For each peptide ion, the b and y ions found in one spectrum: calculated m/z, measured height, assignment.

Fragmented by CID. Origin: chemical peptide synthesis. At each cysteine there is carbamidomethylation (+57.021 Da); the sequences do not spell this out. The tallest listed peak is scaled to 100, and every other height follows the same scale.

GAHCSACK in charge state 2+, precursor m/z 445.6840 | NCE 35
	381.655:100 = y6^2+
	625.243:31 = y5
	266.125:10 = b3
	513.187:8 = b5
	465.213:8 = y4
	426.155:7 = b4
	417.173:5 = y7^2+
	372.631:5 = b7^2+
	378.181:4 = y3
	762.302:4 = y6
	744.255:4 = b7
	292.616:3 = b6^2+
	307.143:2 = y2
	129.066:2 = b2
	213.581:1 = b4^2+
	257.097:1 = b5^2+

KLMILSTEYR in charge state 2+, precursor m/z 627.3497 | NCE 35
	1012.513:100 = y8
	768.389:90 = y6
	655.305:70 = y5
	338.182:55 = y2
	881.473:55 = y7
	1125.597:53 = y9
	916.517:38 = b8
	599.395:34 = b5
	486.311:24 = b4
	568.273:15 = y4
	242.186:9 = b2
	373.227:8 = b3
	467.225:6 = y3
	686.427:6 = b6
	1079.581:5 = b9
	441.240:4 = y7^2+
	787.475:4 = b7
	563.302:3 = y9^2+
	540.294:2 = b9^2+
	328.156:1 = y5^2+
	394.241:1 = b7^2+
	300.201:1 = b5^2+

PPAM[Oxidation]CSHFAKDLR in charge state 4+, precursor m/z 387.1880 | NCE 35
	288.203:100 = y2
	508.210:38 = b9^2+
	403.230:33 = y3
	472.691:23 = b8^2+
	572.257:22 = b10^2+
	399.157:18 = b7^2+
	451.213:17 = y11^3+
	175.119:15 = y1
	567.280:13 = y9^2+
	375.219:11 = y6^2+
	640.797:10 = y10^2+
	202.119:9 = y3^2+
	413.185:9 = b4
	487.264:9 = y8^2+
	266.150:9 = b3
	266.166:9 = y4^2+
	573.216:8 = b5
	676.316:8 = y11^2+
	602.362:7 = y5
	531.325:7 = y4
	457.878:4 = b12^3+
	201.459:4 = y5^3+
	797.307:3 = b7
	749.430:3 = y6
	381.841:3 = b10^3+
	301.685:3 = y5^2+
	325.179:3 = y8^3+
	660.248:2 = b6
	686.313:2 = b12^2+
	195.113:2 = b2
	250.482:1 = y6^3+
	1015.412:1 = b9
	944.375:1 = b8
	886.489:1 = y7
	973.521:1 = y8
	724.842:1 = y12^2+

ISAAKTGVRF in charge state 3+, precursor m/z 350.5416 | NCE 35
	468.767:100 = y9^2+
	425.251:56 = y8^2+
	201.123:8 = b2
	389.732:4 = y7^2+
	272.160:2 = b3
	290.166:2 = y5^2+
	478.277:1 = y4
	579.325:1 = y5
	166.086:1 = y1
	442.769:1 = b9^2+
	471.293:1 = b5
	343.198:1 = b4
	322.187:1 = y2
	421.256:1 = y3
	315.184:1 = b7^2+
	354.214:1 = y6^2+
	286.674:1 = b6^2+
	239.642:1 = y4^2+
	211.132:1 = y3^2+
	236.150:1 = b5^2+
	707.420:1 = y6
	572.340:1 = b6
	778.457:1 = y7
	629.362:1 = b7

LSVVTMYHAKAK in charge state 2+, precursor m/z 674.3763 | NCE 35
	949.492:100 = y8
	574.318:66 = y10^2+
	617.834:59 = y11^2+
	524.784:58 = y9^2+
	631.348:56 = b6
	475.250:56 = y8^2+
	601.324:55 = b11^2+
	717.404:48 = y6
	848.445:38 = y7
	1048.561:38 = y9
	300.192:33 = b3
	1201.640:33 = b11
	399.260:29 = b4
	931.471:27 = b8
	500.308:26 = b5
	554.341:25 = y5
	417.282:24 = y4
	1130.603:20 = b10
	1002.508:19 = b9
	346.245:19 = y3
	201.123:15 = b2
	466.239:13 = b8^2+
	218.150:8 = y2
	359.206:8 = y6^2+
	1147.629:7 = y10

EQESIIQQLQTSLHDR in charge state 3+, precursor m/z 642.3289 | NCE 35
	669.860:100 = y11^2+
	769.918:40 = y13^2+
	613.318:34 = y10^2+
	834.439:32 = y14^2+
	726.402:21 = y12^2+
	549.289:10 = y9^2+
	485.259:4 = y8^2+
	428.717:3 = y7^2+
	364.688:3 = y6^2+
	627.321:3 = y5
	540.289:3 = y4
	700.351:2 = b6
	728.369:2 = y6
	427.205:2 = y3
	828.410:1 = b7
	258.108:1 = b2
	856.427:1 = y7
	314.164:1 = y5^2+
	1069.552:1 = b9
	587.267:1 = b5
	898.469:1 = y15^2+
	956.468:1 = b8
	270.648:1 = y4^2+
	474.183:1 = b4
	290.146:1 = y2
	969.511:1 = y8
	818.420:1 = b14^2+
	1097.570:1 = y9
	214.106:1 = y3^2+
	1197.611:1 = b10

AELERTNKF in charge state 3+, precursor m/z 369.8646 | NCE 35
	454.253:100 = y7^2+
	201.087:14 = b2
	471.754:12 = b8^2+
	166.086:10 = y1
	518.775:10 = y8^2+
	397.711:7 = y6^2+
	314.171:5 = b3
	333.190:5 = y5^2+
	294.181:3 = y2
	255.140:2 = y4^2+
	443.214:2 = b4
	408.224:2 = y3
	509.272:2 = y4
	147.594:1 = y2^2+
	407.706:1 = b7^2+
	665.373:1 = y5
	814.405:1 = b7
	599.315:1 = b5
	794.416:1 = y6

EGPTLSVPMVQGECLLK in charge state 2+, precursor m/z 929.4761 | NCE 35
	1174.596:100 = y10
	1360.696:22 = y12
	1273.664:10 = y11
	684.356:8 = b7
	847.434:5 = y7
	836.444:5 = y15^2+
	719.376:4 = y6
	498.256:4 = b5
	912.450:3 = b9
	946.503:3 = y8
	1473.780:2 = y13
	533.312:2 = y4
	585.288:1 = b6
	1011.518:1 = b10
	1077.543:1 = y9
	1139.577:1 = b11
	1711.839:1 = b16
	1325.641:1 = b13
	662.354:1 = y5
	587.802:1 = y10^2+
	864.955:1 = y16^2+
	539.275:1 = y9^2+
	1598.755:1 = b15
	373.281:1 = y3
	637.336:1 = y11^2+
	781.409:1 = b8
	737.394:1 = y13^2+
	1485.671:1 = b14
	385.172:1 = b4
	1196.598:1 = b12
	284.124:1 = b3
	680.852:1 = y12^2+
	1574.828:1 = y14
	260.197:1 = y2
	1671.881:1 = y15

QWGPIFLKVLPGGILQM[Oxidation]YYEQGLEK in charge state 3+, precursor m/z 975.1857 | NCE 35
	871.427:100 = y15^2+
	1305.206:64 = y23^2+
	948.034:55 = b17^2+
	1029.489:27 = y8
	1029.566:27 = b18^2+
	1176.524:25 = y9
	1182.703:20 = b10
	1304.583:19 = y10
	1276.695:18 = y22^2+
	866.425:18 = y7
	703.362:15 = y6
	1389.222:12 = b24^2+
	927.969:11 = y16^2+
	1111.098:10 = b19^2+
	1417.667:10 = y11
	1041.551:10 = y18^2+
	810.487:10 = b15^2+
	1741.847:10 = y15
	709.337:10 = y11^2+
	1098.093:9 = y19^2+
	874.517:9 = b16^2+
	1324.701:8 = b23^2+
	1239.648:8 = b21^2+
	574.320:8 = y5
	446.261:8 = y4
	842.456:7 = b7
	753.945:7 = b14^2+
	1171.627:5 = y20^2+
	652.795:5 = y10^2+
	582.303:4 = b5
	1069.619:4 = b9
	1175.619:3 = b20^2+
	1506.883:3 = b14
	794.390:3 = y13^2+
	697.403:3 = b13^2+
	372.167:3 = b3
	1619.967:2 = b15
	729.372:2 = b6
	315.145:2 = b2
	1268.159:2 = b22^2+
	1644.794:2 = y14
	1393.799:2 = b13
	1279.756:2 = b11
	1336.778:2 = b12
	588.766:2 = y9^2+
	389.239:1 = y3
	640.382:1 = b11^2+
	469.219:1 = b4
	1530.751:1 = y12
	515.248:1 = y8^2+
	276.155:1 = y2
	535.313:1 = b9^2+
	1854.931:1 = y16
	1587.772:1 = y13
	1748.026:1 = b16
	352.185:1 = y6^2+

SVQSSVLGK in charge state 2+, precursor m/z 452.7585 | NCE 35
	718.409:100 = y7
	359.708:75 = y7^2+
	590.351:39 = y6
	187.108:33 = b2
	315.166:13 = b3
	701.383:12 = b7
	204.134:9 = y2
	503.319:8 = y5
	317.218:7 = y3
	409.243:5 = y8^2+
	416.287:4 = y4
	402.198:3 = b4
	758.404:3 = b8
	147.113:2 = y1
	588.299:2 = b6
	489.230:1 = b5
	252.163:1 = y5^2+
	208.647:1 = y4^2+
	817.478:1 = y8